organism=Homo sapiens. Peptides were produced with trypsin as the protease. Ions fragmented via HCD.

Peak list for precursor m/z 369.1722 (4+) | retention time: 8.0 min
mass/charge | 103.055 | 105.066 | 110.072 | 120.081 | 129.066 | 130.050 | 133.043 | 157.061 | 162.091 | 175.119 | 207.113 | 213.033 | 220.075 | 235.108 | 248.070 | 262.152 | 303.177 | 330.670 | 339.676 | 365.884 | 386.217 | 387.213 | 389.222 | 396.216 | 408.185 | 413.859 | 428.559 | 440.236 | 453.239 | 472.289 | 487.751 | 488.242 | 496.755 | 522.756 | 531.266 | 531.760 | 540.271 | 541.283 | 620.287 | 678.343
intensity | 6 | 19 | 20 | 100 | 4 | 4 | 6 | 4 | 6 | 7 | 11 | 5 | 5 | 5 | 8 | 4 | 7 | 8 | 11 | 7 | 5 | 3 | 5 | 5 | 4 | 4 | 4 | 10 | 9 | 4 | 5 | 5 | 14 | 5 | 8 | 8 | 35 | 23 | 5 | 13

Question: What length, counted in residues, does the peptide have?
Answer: 12 residues.

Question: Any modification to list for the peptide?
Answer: Yes - carbamidomethylation on C3.

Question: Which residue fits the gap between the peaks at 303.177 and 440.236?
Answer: Delta = 137.059; match: histidine (H) (residue mass 137.059).

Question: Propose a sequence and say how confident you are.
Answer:
  FSC[+57.0215]SSNLHTHQR | 0.99

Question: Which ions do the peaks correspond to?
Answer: {"y1": 175.119, "y2": 303.177, "y3": 440.236, "y4": 541.283, "y5": 678.343, "y5++": 339.676, "y6++": 396.216, "y7++": 453.239, "y8++": 496.755, "y9++": 540.271, "y10++": 620.287, "y10+++": 413.859, "b2": 235.108, "y5-H2O++": 330.670, "y6-H2O++": 387.213, "y8-H2O++": 487.751, "y8-NH3++": 488.242, "y9-H2O++": 531.266, "y9-NH3++": 531.760, "a2": 207.113, "int SC[+57.0215]-CO": 220.075, "int SC[+57.0215]": 248.070, "Imm-H": 110.072, "Imm-F": 120.081, "Imm-C(cam)": 133.043}

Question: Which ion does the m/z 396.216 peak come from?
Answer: The peak at m/z 396.216 is y6++: the last 6 residues (LHTHQR), charge 2+.